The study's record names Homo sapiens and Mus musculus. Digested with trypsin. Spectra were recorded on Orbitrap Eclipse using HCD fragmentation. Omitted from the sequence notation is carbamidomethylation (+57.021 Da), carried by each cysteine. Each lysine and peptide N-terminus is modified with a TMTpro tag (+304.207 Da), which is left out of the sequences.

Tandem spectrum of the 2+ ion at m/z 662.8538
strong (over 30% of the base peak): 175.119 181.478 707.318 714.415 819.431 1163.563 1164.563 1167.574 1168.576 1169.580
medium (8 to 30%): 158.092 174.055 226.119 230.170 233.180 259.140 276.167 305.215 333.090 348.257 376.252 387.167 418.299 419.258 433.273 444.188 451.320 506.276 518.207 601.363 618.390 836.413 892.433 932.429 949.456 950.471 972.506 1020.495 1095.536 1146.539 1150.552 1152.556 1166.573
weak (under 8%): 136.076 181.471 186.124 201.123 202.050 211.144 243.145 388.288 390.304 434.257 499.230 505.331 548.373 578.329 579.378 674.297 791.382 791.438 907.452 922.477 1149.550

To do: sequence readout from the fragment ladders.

Neutral mass 1323.693 Da (precursor m/z 662.8538, 2+).

y fragments, read from the C-terminus, starting with one water and one proton (19.018):
y1 175.119: +156.101 = R
y2 276.167: +101.048 = T
y4 506.276: +230.109 = a gap consistent with E + T, or M + V
y(n) 892.433: +386.157 = an unresolved gap
y(n) 949.456: +57.023 = G
Interval from the last y ion to the full peptide (MH+): 375.24 = A with the terminal +304.21

From the N-terminus, the b series, with one proton (1.007) as its origin:
b1 376.252: +375.245 = A with the terminal +304.21
b2 433.273: +57.021 = G
b4 601.363: +168.090 = a gap consistent with A + P
b(n) 819.431: +218.068 = a gap consistent with A + M(+15.99), or M + S
b(n) 950.471: +131.040 = M
From the final b ion to the whole peptide (MH+ minus water): 356.22 = an unresolved gap

b 950.471 plus y 276.167 differs from the neutral mass plus two protons by 99.07 = V

Partial sequence: AG(168.090 Da)(218.068 Da)MVTR.

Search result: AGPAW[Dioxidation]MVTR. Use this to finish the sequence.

PA accounts for the 168.090 gap (calc. 168.090).
W[Dioxidation] accounts for the 218.068 gap (calc. 218.069).
Calculated mass 1323.693 Da; observed 1323.693 Da.

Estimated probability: 90%
Fragment assignments:
158.092  y1-17
175.119  y1
226.119  GPA internal
259.140  y2-17
276.167  y2
305.215  whole tag
348.257  a1
376.252  b1
387.167  PAW[Dioxidation] internal
433.273  b2
444.188  GPAW[Dioxidation] internal
506.276  y4
518.207  PAW[Dioxidation]M internal
601.363  b4
707.318  y5-17
791.438  a5
819.431  b5
892.433  y7
922.477  a6
932.429  y8-17
949.456  y8
950.471  b6